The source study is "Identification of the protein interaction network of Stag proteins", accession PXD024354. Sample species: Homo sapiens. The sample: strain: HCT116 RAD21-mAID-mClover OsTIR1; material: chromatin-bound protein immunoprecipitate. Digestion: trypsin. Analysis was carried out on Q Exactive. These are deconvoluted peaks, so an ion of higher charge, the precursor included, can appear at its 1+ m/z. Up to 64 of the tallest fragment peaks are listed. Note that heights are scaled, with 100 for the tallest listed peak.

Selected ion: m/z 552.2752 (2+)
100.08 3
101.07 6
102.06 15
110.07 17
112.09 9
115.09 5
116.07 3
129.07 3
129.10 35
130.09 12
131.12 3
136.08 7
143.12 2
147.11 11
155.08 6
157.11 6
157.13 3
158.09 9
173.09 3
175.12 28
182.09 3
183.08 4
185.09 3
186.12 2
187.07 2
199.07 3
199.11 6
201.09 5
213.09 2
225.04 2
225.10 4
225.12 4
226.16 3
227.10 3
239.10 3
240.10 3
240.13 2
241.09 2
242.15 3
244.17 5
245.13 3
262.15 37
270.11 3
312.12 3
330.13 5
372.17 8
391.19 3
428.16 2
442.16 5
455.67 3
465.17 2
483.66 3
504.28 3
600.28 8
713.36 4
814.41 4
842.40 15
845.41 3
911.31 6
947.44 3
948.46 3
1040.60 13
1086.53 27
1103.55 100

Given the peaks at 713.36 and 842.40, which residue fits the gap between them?
The gap is 129.04, which matches glutamate (E), residue mass 129.04.

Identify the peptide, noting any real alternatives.
RENAELESR - 0.99

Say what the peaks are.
{"1103.55": "parent", "262.15": "y2", "175.12": "y1", "842.40": "b7", "102.06": "E immonium", "112.09": "R-NH3 immonium", "158.09": "y1-NH3", "600.28": "b5", "157.11": "y1-H2O", "814.41": "a7", "713.36": "b6", "947.44": "y8", "245.13": "y2-NH3", "504.28": "y4", "391.19": "y3"}

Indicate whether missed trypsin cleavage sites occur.
Missed after R1; count 1.